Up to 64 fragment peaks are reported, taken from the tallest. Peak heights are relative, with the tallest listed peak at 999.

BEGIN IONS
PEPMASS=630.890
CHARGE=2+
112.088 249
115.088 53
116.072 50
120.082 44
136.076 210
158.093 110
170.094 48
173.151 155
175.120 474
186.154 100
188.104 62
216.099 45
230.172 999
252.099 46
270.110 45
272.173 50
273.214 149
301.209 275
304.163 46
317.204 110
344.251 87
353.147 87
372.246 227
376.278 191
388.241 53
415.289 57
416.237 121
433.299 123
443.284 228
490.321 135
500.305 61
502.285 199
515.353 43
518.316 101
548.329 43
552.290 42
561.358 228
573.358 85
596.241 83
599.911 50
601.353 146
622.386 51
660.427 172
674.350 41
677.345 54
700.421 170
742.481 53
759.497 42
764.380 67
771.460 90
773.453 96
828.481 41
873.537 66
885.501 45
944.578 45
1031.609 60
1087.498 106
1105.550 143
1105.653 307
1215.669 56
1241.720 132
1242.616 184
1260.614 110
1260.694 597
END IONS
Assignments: 376.278: y(1) +K[TMT6plex], 433.299: y(2) +G, 490.321: y(3) +G, 561.358: y(4) +A, 660.427: y(5) +V, 759.497: y(6) +V, 873.537: y(7) +N, 944.578: y(8) +A, 317.204: b(1) +[TMT6plex]-S, 388.241: b(2) +A, 502.285: b(3) +N, 601.353: b(4) +V, 700.421: b(5) +V, 771.460: b(6) +A, 828.481: b(7) +G, 885.501: b(8) +G, 415.289: y(2)-H2O, 573.358: a(4), 230.172: cleaved tag
First choice: [TMT6plex]-SANVVAGGK[TMT6plex], probability 0.99
Modifications: a TMT 6/10/11-plex tag on the N-terminus and a TMT 6/10/11-plex tag on K9
Chemical formula: C49[13C]8H99N13[15N]2O16
Calculated monoisotopic mass: 1259.7603 Da
Bond coverage: 8 of 8
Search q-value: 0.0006
From protein: Glutathione hydrolase proenzyme (ggt2b, Q0K812)
Location: 406-414
Measured neutral mass: 1259.765 Da
Order not fixed by the main ion series: none

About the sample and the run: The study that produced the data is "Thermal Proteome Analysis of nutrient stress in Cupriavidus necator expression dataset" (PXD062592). Sample source (organism): Cupriavidus necator H16. Sample conditions: strain: H16; material: cells. Protease for the digest: trypsin. MS instrument: Q Exactive. The software merged each recognised isotope cluster into one peak at charge 1.